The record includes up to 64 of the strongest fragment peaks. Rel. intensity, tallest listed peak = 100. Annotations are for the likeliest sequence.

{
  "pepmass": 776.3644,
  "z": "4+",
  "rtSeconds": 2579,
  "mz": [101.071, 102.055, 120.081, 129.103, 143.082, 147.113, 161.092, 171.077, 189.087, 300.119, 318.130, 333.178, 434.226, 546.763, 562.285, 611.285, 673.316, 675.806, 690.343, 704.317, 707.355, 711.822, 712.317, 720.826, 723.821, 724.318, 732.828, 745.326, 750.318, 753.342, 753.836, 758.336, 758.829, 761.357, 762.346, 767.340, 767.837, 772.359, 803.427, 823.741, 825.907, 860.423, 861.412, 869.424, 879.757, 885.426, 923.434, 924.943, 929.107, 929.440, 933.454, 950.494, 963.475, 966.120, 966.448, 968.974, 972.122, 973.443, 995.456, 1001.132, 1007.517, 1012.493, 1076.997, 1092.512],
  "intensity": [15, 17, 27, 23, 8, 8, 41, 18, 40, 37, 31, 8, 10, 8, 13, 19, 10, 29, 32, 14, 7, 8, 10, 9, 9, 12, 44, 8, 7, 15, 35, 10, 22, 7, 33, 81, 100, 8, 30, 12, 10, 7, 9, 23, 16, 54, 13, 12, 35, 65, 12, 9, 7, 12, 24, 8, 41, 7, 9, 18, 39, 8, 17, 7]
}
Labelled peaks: 101.071 = imm. Q; 102.055 = imm. E; 120.081 = imm. F; 129.103 = y1-H2O+; 147.113 = y1+; 161.092 = a2+; 171.077 = b2-H2O+; 189.087 = b2+; 300.119 = b3-H2O+; 318.130 = b3+; 333.178 = y3+; 434.226 = y4+; 562.285 = y5+; 673.316 = y6-NH3+; 690.343 = y6+; 767.340 = b22+++; 803.427 = y7+; 823.741 = y23+++; 825.907 = y15++; 860.423 = y16-H2O++; 869.424 = y16++; 885.426 = y25+++; 924.943 = y17-NH3++; 929.107 = y26+++; 929.440 = y26+++ M+1; 933.454 = y17++; 950.494 = y8+; 968.974 = y18++; 972.122 = y27+++; 1001.132 = y28+++; 1007.517 = y9+; 1012.493 = y19++
Proposed peptides:
1) TSEMGQSTKESAQSGKDNTQGFLQQTGEK	99%
Chemical formula: C125H204N38O52S
Theoretical neutral mass: 3101.4207 Da
Error: +2.5 ppm
Explained intensity: 59%
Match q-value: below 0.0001
Order not fixed by the main ion series: G5-Q6, S7-E10, G15-Q20, G27-E28

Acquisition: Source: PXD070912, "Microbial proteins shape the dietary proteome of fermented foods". Experimental condition: material: tempeh; extract: SDS lysate, S-Trap tryptic peptides. Digestion enzyme: trypsin. Mass spectrometer: Orbitrap Exploris 480. Fragmentation method: HCD.